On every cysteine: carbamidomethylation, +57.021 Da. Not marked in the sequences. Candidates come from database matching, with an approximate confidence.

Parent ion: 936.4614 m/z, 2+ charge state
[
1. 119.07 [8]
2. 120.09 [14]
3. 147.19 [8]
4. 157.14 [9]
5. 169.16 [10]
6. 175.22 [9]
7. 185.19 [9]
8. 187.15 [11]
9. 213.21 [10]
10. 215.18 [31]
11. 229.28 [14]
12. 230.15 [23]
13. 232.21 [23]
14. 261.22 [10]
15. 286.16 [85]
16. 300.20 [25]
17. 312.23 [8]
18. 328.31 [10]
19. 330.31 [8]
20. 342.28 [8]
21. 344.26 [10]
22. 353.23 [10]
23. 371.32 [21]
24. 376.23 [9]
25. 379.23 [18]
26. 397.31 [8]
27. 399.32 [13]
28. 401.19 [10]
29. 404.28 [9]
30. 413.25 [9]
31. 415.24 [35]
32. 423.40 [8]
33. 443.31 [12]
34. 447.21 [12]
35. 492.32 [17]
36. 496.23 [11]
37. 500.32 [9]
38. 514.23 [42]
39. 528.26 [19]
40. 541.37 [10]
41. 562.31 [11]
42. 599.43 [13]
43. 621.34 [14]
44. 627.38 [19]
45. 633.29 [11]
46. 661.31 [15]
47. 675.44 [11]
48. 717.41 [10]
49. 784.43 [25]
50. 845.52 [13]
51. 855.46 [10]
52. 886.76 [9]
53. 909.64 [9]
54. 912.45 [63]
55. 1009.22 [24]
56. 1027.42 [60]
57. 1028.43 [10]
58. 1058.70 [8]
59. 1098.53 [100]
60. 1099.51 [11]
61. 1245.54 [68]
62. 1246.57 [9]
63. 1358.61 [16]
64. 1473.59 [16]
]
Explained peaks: 120.09 imm(F), 157.14 y1-H2O, 175.22 y1, 187.15 a2, 215.18 b2, 232.21 y2, 286.16 b3, 371.32 a4, 379.23 y3, 399.32 b4, 492.32 y4, 496.23 b5-H2O, 514.23 b5, 599.43 a6, 621.34 y5, 627.38 b6, 784.43 y6, 845.52 b8, 855.46 y7, 912.45 y8, 1027.42 y9, 1028.43 y9 isotope, 1098.53 y10, 1099.51 y10 isotope, 1245.54 y11, 1246.57 y11 isotope, 1358.61 y12, 1473.59 y13
Peptide call: VDAIDLFADGAYELFGR
Confidence in the match: 99%
Modifications: none; Elemental formula: C86H126N20O27; Intensity explained: 64%; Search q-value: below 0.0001; Precursor neutral mass: 1870.908 Da

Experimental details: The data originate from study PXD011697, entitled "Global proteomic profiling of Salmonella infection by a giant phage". The study asks whether mass spectrometry can characterise the proteome of the giant Salmonella phage SPN3US during liquid infection of Salmonella Typhimurium. Cultures were infected with phage or mock-infected with buffer and sampled at several time points after infection. Whole-cell proteins were separated by SDS-PAGE and each lane was cut into slices for LC-MS/MS. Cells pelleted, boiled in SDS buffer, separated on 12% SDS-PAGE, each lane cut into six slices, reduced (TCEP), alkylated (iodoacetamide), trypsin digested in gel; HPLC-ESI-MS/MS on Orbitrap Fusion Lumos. Conditions of this sample: organism: Salmonella enterica serovar Typhimurium; material: cells; medium: M9CA medium with glucose. Protease for the digest: trypsin. Acquisition was done on Orbitrap Fusion Lumos. Fragment m/z values are accurate only to about 0.5.